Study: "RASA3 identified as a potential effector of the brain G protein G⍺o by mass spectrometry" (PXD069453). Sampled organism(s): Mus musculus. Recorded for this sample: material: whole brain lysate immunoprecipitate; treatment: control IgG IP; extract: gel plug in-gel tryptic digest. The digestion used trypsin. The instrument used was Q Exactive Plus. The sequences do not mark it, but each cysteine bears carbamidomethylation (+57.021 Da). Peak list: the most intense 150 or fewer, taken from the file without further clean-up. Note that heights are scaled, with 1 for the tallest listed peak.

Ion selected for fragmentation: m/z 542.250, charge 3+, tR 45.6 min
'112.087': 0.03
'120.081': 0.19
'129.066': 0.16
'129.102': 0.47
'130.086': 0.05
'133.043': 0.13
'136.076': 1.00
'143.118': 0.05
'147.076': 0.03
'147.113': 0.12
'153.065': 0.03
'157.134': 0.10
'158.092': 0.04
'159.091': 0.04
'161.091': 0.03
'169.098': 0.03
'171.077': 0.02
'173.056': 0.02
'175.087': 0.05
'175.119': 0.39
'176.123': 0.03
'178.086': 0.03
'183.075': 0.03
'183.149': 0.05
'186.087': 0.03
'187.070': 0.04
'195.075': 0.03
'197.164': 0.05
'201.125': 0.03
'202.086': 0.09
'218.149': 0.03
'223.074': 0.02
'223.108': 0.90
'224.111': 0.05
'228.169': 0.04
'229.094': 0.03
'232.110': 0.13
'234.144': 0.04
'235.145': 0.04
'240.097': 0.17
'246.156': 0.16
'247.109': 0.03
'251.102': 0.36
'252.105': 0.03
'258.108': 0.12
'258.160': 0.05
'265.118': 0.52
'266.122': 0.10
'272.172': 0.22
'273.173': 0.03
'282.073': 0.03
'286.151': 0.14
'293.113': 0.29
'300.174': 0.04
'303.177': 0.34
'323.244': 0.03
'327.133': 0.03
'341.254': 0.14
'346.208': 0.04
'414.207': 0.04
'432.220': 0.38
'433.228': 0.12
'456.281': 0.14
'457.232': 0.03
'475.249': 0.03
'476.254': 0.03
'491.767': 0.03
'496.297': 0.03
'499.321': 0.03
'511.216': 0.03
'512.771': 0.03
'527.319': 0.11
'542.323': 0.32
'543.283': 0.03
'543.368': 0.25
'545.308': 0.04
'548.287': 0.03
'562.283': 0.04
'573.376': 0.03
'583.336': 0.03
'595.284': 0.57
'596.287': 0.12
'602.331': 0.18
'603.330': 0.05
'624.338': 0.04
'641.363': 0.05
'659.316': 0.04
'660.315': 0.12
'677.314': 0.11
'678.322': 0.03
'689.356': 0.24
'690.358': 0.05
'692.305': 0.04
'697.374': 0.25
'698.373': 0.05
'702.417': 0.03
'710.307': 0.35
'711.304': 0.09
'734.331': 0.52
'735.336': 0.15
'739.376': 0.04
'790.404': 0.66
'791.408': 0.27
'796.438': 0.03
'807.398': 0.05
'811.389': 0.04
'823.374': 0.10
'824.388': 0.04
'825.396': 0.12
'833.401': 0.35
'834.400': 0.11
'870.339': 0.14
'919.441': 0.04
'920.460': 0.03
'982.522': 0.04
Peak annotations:
- 175.119: y1 +R
- 303.177: y2 +Q
- 432.220: y3 +E
- 595.284: y4 +Y
- 710.307: y5 +D
- 870.339: y6 +C
- 228.169: b2 +KV
- 341.254: b3 +L
- 456.281: b4 +D
- 527.319: b5 +A
- 641.363: b6 +N
- 158.092: y1-17
- 286.151: y2-17
- 414.207: y3-18
- 692.305: y5-18
- 323.244: b3-18
- 624.338: b6-17
- 499.321: a5
- 112.087: R-17 immonium
- 133.043: C(cam) immonium
- 136.076: Y immonium
- 176.123: y1+i
- 596.287: y4+i
- 711.304: y5+i
Candidate: KVLDANNCDYEQR
Conf.: very high, 99%
Bond coverage: 11 of 12
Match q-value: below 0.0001
From protein: MAP/microtubule affinity-regulating kinase 3 (Mark3, Q03141)
Location: 681-693
Species: Mus musculus
Measured neutral mass: 1623.728 Da
Order not shown by the fragments: K1-V2